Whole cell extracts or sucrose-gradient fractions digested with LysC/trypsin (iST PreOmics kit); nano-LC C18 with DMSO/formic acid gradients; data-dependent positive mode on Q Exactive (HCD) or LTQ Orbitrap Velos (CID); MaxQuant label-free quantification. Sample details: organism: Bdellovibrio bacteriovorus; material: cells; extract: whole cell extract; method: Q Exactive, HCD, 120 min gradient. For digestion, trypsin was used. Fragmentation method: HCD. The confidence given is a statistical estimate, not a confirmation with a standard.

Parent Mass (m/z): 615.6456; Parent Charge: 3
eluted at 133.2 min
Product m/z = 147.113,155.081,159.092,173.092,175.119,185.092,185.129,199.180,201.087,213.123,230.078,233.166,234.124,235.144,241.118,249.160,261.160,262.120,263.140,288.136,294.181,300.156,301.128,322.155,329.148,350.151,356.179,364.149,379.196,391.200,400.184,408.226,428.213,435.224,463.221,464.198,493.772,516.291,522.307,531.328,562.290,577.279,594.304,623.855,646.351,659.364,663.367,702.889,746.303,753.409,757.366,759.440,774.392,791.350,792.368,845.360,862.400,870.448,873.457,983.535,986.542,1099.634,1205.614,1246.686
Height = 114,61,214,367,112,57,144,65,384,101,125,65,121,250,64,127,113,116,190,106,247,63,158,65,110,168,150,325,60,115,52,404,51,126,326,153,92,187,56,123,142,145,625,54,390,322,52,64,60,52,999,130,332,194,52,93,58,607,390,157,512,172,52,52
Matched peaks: 147.113 (y1), 294.181 (y2), 408.226 (y3), 594.304 (y4), 757.366 (y5), 870.448 (y6), 983.535 (y7), 201.087 (b2), 364.149 (b3), 463.221 (b4), 562.290 (b5), 791.350 (b7), 862.400 (b8), 391.200 (y3-NH3), 577.279 (y4-NH3), 845.360 (b8-NH3), 173.092 (a2), 435.224 (a4), 185.129 (internal-AL), 230.078 (internal-ND), 234.124 (internal-NF-CO), 235.144 (internal-YV-CO), 262.120 (internal-NF), 263.140 (internal-YV), 300.156 (internal-DAL), 301.128 (internal-WN), 322.155 (internal-YW-CO), 329.148 (internal-VND), 350.151 (internal-YW), 400.184 (internal-VNDA), 428.213 (internal-VVND), 159.092 (imm W)
Sequence: AEYVVNDALLYWNFK
Probability: 0.99
Could also be: none
Formula: C89H125N19O24
Error: +0.3 ppm
Share of listed intensity explained: 62%
Backbone bonds with an ion: 12 of 14
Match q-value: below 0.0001
Neutral mass: 1843.915 Da
Order taken from the database: A1-E2, N6-D7